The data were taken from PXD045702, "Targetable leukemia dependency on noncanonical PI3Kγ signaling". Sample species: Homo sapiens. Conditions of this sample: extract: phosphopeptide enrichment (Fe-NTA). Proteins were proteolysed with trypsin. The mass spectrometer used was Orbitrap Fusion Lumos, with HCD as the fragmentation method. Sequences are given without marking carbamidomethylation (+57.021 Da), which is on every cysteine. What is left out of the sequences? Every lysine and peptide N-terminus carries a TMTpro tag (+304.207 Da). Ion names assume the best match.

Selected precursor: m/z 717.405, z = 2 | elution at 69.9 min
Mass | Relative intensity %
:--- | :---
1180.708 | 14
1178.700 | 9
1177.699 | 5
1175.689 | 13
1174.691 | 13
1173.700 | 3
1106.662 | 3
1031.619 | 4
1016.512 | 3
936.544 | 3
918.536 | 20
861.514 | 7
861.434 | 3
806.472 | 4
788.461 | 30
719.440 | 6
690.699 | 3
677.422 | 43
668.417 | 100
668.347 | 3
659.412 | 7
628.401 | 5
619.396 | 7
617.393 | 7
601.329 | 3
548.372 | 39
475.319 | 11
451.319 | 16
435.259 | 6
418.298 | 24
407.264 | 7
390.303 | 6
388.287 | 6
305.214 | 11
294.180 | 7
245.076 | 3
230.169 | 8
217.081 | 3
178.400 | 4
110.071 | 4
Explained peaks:
ion	m/z
y1 +K	451.319
y2 +P	548.372
y6	1016.512
b1 +L	418.298
b2 +G	475.319
b4 +PF	719.440
y3-H3PO4	617.393
y5-H3PO4	861.514
y6-H3PO4	918.536
b5-H3PO4	788.461
a1	390.303
p-H3PO4^2+	668.417
intact tag	305.214
Best candidate: LGPFS[+79.9663]PK
Confidence: very strong
PTMs: phosphorylation on S5 | Formula: C52[13C]14H107N10[15N]4O18P | Theoretical neutral mass: 1432.7976 Da | Explained intensity: 59% | Backbone bonds with an ion: 5 of 6 | From protein: Zinc finger protein 296 (ZNF296, Q8WUU4) | Protein's organism: Homo sapiens | Residues the ladder does not order: P3-F4